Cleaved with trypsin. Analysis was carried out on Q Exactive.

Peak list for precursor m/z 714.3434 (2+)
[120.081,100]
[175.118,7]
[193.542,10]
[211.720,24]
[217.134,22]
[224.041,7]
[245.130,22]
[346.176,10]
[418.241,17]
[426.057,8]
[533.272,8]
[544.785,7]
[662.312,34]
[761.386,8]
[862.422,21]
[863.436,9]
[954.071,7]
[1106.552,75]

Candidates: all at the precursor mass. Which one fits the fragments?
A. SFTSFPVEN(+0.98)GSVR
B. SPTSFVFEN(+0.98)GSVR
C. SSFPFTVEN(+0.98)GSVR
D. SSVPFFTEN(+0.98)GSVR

Option C, SSFPFTVEN(+0.98)GSVR. The matched b and y ions number 5 for A, 4 for B, 7 for C and 4 for D.

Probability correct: 0.99
Assigned peaks: 175.12 [y1], 418.24 [y4], 533.27 [y5], 662.31 [y6], 761.39 [y7], 862.42 [y8], 1106.55 [y10], 217.13 [internal FP-CO], 245.13 [internal FP], 346.18 [internal PFT], 120.08 [immonium F]